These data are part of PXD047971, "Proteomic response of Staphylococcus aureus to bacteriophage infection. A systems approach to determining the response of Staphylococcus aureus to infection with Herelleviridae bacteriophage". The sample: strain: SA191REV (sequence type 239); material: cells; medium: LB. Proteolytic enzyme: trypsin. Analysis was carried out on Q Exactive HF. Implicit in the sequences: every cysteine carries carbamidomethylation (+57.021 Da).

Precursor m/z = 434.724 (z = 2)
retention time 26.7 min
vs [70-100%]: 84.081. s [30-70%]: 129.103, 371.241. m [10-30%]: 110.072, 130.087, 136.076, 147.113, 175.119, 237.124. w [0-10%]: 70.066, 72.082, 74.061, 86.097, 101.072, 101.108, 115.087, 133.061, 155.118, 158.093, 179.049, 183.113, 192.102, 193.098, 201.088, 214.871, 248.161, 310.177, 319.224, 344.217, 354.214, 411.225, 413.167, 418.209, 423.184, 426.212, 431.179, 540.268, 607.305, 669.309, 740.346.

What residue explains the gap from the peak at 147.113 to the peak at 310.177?
The gap amounts to 163.064; the matching residue is tyrosine (Y) at residue mass 163.063.

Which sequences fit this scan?
KAEETYK
Conf.: high, 99%

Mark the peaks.
74.061 → immonium T
84.081 → immonium K-NH3
101.108 → a1+
129.103 → y1-H2O+
130.087 → y1-NH3+
136.076 → immonium Y
147.113 → y1+
183.113 → b2-NH3+
310.177 → y2+
411.225 → y3+
426.212 → prec-NH3++
431.179 → int(AEET)
540.268 → y4+
669.309 → y5+
740.346 → y6+